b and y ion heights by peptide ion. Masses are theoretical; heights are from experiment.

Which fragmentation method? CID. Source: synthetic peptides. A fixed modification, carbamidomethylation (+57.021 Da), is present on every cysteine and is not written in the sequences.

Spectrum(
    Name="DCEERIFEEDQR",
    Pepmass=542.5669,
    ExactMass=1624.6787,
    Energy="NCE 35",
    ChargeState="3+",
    ions={
    276.065: (90, "b2"),
    303.178: (220, "y2"),
    345.629: (20, "b5++"),
    402.171: (50, "b6++"),
    405.107: (30, "b3"),
    412.183: (50, "y6++"),
    418.204: (60, "y3"),
    475.705: (110, "b7++"),
    534.150: (20, "b4"),
    547.247: (20, "y4"),
    604.748: (40, "b9++"),
    611.297: (90, "y9++"),
    662.262: (90, "b10++"),
    676.290: (999, "y5"),
    690.251: (50, "b5"),
    803.335: (100, "b6"),
    823.358: (80, "y6"),
    950.404: (40, "b7"),
    1079.446: (10, "b8")
}
)

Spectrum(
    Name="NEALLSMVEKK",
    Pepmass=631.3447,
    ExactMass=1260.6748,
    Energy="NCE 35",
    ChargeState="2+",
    ions={
    244.093: (380, "b2"),
    275.208: (180, "y2"),
    315.130: (609, "b3"),
    317.683: (20, "y5++"),
    361.199: (30, "y6++"),
    404.250: (90, "y3"),
    417.741: (30, "y7++"),
    428.214: (240, "b4"),
    474.283: (70, "y8++"),
    503.319: (240, "y4"),
    509.802: (330, "y9++"),
    541.298: (120, "b5"),
    558.292: (30, "b10++"),
    574.323: (280, "y10++"),
    721.391: (849, "y6"),
    759.371: (50, "b7"),
    834.475: (999, "y7"),
    858.439: (90, "b8"),
    947.559: (579, "y8"),
    987.482: (180, "b9"),
    1018.597: (679, "y9"),
    1115.577: (70, "b10")
}
)

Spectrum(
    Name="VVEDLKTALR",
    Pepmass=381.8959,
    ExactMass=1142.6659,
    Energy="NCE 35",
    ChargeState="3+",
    ions={
    199.144: (100, "b2"),
    342.700: (50, "b6++"),
    351.237: (340, "y6++"),
    408.751: (30, "y7++"),
    443.214: (100, "b4"),
    460.288: (40, "y4"),
    473.272: (999, "y8++"),
    522.806: (250, "y9++")
}
)

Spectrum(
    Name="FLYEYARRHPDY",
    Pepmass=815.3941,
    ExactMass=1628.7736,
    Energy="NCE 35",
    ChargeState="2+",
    ions={
    394.161: (20, "y3"),
    457.733: (10, "y7++"),
    531.220: (10, "y4"),
    539.265: (40, "y8++"),
    550.288: (20, "b8++"),
    618.817: (50, "b9++"),
    667.344: (20, "b10++"),
    687.321: (20, "y5"),
    716.329: (60, "b5"),
    724.857: (999, "b11++"),
    943.467: (20, "b7"),
    1099.568: (40, "b8")
}
)

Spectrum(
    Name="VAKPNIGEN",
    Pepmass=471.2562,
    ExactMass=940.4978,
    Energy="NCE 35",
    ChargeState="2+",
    ions={
    133.061: (30, "y1"),
    171.113: (200, "b2"),
    198.634: (30, "b4++"),
    262.103: (30, "y2"),
    299.208: (180, "b3"),
    319.125: (220, "y3"),
    340.708: (10, "b7++"),
    386.203: (40, "y7++"),
    396.261: (50, "b4"),
    405.229: (150, "b8++"),
    421.722: (30, "y8++"),
    432.209: (90, "y4"),
    510.303: (60, "b5"),
    623.388: (450, "b6"),
    643.305: (999, "y6"),
    680.409: (120, "b7"),
    771.400: (739, "y7"),
    809.452: (609, "b8"),
    842.437: (140, "y8")
}
)

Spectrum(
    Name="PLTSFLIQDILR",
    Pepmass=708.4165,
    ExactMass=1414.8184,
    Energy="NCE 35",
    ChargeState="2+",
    ions={
    211.144: (70, "b2"),
    288.203: (100, "y2"),
    312.192: (150, "b3"),
    399.224: (90, "b4"),
    401.287: (170, "y3"),
    509.308: (20, "y8++"),
    516.314: (330, "y4"),
    546.292: (180, "b5"),
    603.348: (160, "y10++"),
    644.373: (999, "y5"),
    659.376: (370, "b6"),
    757.457: (859, "y6"),
    772.460: (190, "b7"),
    870.541: (819, "y7"),
    900.519: (130, "b8"),
    1015.546: (100, "b9"),
    1017.609: (350, "y8"),
    1104.641: (350, "y9"),
    1128.630: (80, "b10"),
    1205.689: (749, "y10"),
    1241.714: (90, "b11"),
    1318.773: (40, "y11")
}
)

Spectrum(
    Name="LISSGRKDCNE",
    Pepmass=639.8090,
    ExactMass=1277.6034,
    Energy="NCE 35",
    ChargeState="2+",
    ions={
    227.175: (40, "b2"),
    333.132: (20, "y5++"),
    411.182: (20, "y6++"),
    422.134: (80, "y3"),
    439.693: (20, "y7++"),
    483.209: (90, "y8++"),
    509.261: (20, "b9++"),
    526.725: (999, "y9++"),
    566.282: (350, "b10++"),
    583.267: (130, "y10++"),
    614.362: (50, "b6"),
    665.256: (20, "y5"),
    742.457: (50, "b7"),
    821.357: (40, "y6"),
    857.484: (290, "b8"),
    878.378: (90, "y7"),
    965.411: (60, "y8"),
    1017.515: (50, "b9"),
    1052.443: (490, "y9")
}
)

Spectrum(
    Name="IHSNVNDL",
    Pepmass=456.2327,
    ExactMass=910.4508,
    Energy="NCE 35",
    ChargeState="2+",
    ions={
    132.102: (71, "y1"),
    247.129: (404, "y2"),
    251.150: (71, "b2"),
    333.172: (24, "b6++"),
    338.182: (24, "b3"),
    361.172: (285, "y3"),
    390.685: (999, "b7++"),
    399.691: (24, "y7++"),
    551.294: (500, "b5"),
    661.315: (48, "y6"),
    665.337: (571, "b6"),
    780.363: (856, "b7")
}
)